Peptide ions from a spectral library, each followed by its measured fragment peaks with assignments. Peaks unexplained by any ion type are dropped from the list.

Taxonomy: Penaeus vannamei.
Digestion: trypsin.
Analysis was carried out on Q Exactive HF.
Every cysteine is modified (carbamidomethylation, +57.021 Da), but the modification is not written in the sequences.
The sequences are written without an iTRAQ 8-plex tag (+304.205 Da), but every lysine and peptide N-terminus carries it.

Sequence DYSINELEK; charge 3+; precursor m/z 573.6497
	(102.055, 25) <E immonium>
	(136.075, 39) <Y immonium>
	(392.240, 23) <a1>
	(420.236, 32) <b1>
	(451.313, 100) <y1>
	(555.307, 9) <a2>
	(562.345, 19) <y2-18>
	(580.357, 44) <y2>
	(583.301, 18) <b2>
	(652.319, 25) <b3-18>
	(670.330, 34) <b3>
	(693.442, 14) <y3>
	(783.421, 13) <b4>
	(897.459, 17) <b5>
	(1026.502, 16) <b6>
Est. probability: 99%

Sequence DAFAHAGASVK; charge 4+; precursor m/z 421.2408
	(110.071, 83) <H immonium>
	(181.108, 4) <internal-AH-28>
	(209.104, 8) <internal-AH>
	(226.161, 3) <y1^2+>
	(305.209, 12) <whole tag>
	(423.723, 55) <b5^2+>
	(451.315, 100) <y1>
	(459.241, 31) <b6^2+>
	(487.752, 59) <b7^2+>
	(491.273, 11) <b2>
	(523.271, 27) <b8^2+>
	(557.781, 36) <b9-18^2+>
	(566.789, 12) <b9^2+>
	(638.341, 12) <b3>
	(681.380, 4) <a4>
	(709.379, 48) <b4>
	(846.434, 4) <b5>
Est. probability: 99%

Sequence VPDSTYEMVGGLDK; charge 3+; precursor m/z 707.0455
	(102.055, 11) <E immonium>
	(104.053, 17) <M immonium>
	(136.076, 71) <Y immonium>
	(228.134, 4) <internal-GGL>
	(376.283, 7) <a1>
	(404.277, 100) <b1>
	(451.314, 52) <y1>
	(566.344, 20) <y2>
	(616.358, 4) <b3>
	(693.274, 8) <internal-PDSTYE>
	(736.446, 9) <y4>
	(786.426, 10) <b5-18>
	(793.475, 25) <y5>
	(804.449, 9) <b5>
	(1096.545, 19) <b7>
	(1227.586, 6) <b8>
Est. probability: 99%

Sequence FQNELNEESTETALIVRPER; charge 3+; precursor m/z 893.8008
	(102.055, 23) <E immonium>
	(175.119, 100) <y1>
	(401.214, 35) <y3>
	(424.282, 17) <a1>
	(452.273, 52) <b1>
	(527.821, 21) <y9^2+>
	(540.285, 17) <y4-17>
	(552.351, 17) <a2>
	(580.340, 27) <b2>
	(639.352, 16) <y5-17>
	(686.386, 27) <y12^2+>
	(694.392, 22) <b3>
	(750.904, 20) <y13^2+>
	(806.417, 21) <y14-18^2+>
	(823.415, 37) <b4>
	(887.806, 22) <precursor-18^3+>
	(888.134, 45) <precursor-17^3+>
	(928.990, 26) <y16^2+>
	(936.508, 32) <b5>
	(1050.542, 30) <b6>
	(1106.055, 27) <y19-17^2+>
	(1114.573, 27) <y19^2+>
	(1179.574, 19) <b7>
Est. probability: 99%

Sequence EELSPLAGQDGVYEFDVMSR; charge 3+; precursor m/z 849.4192
	(101.071, 13) <Q immonium>
	(102.055, 6) <E immonium>
	(104.053, 8) <M immonium>
	(129.066, 14) <internal-AG>
	(129.102, 5) <internal-GV-28>
	(136.076, 55) <Y immonium>
	(157.097, 8) <internal-GV>
	(175.119, 23) <y1>
	(183.149, 28) <internal-PL-28>
	(185.092, 6) <internal-SP>
	(186.087, 18) <internal-GQ>
	(211.144, 22) <internal-PL>
	(244.093, 8) <internal-QD>
	(245.124, 7) <y2-17>
	(257.123, 7) <internal-AGQ>
	(262.151, 17) <y2>
	(265.118, 13) <internal-YE-28>
	(272.123, 7) <internal-DGV>
	(282.180, 12) <internal-PLA>
	(293.113, 15) <internal-YE>
	(301.114, 17) <internal-GQD>
	(339.204, 5) <internal-PLAG>
	(372.148, 9) <internal-AGQD>
	(393.191, 21) <y3>
	(434.253, 31) <b1>
	(467.262, 6) <internal-PLAGQ>
	(492.260, 52) <y4>
	(535.301, 6) <a2>
	(555.208, 5) <internal-YEFD>
	(563.295, 34) <b2>
	(582.289, 8) <internal-PLAGQD>
	(607.288, 18) <y5>
	(648.385, 6) <a3>
	(676.381, 41) <b3>
	(735.422, 7) <a4>
	(745.403, 61) <b4-18>
	(754.354, 41) <y6>
	(763.413, 85) <b4>
	(860.470, 5) <b5>
	(883.398, 37) <y7>
	(973.550, 47) <b6>
	(1044.588, 30) <b7>
	(1046.458, 100) <y8>
	(1101.605, 11) <b8>
	(1145.531, 11) <y9>
	(1202.550, 29) <y10>
	(1317.579, 23) <y11>
	(1401.720, 6) <b11>
	(1502.653, 7) <y13>
	(1503.653, 7) <y13 iso1>
Est. probability: 99%

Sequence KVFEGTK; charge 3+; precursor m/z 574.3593
	(305.208, 34) <whole tag>
	(369.257, 100) <b1^2+>
	(418.791, 47) <b2^2+>
	(451.314, 38) <y1>
	(492.325, 32) <b3^2+>
	(552.361, 8) <y2>
	(556.845, 30) <b4^2+>
	(568.357, 8) <precursor-18^3+>
	(585.358, 7) <b5^2+>
	(609.384, 29) <y3>
	(635.879, 9) <b6^2+>
	(720.414, 9) <y4-18>
	(738.419, 13) <y4>
	(885.497, 21) <y5>
	(984.563, 13) <y6>
Est. probability: 99%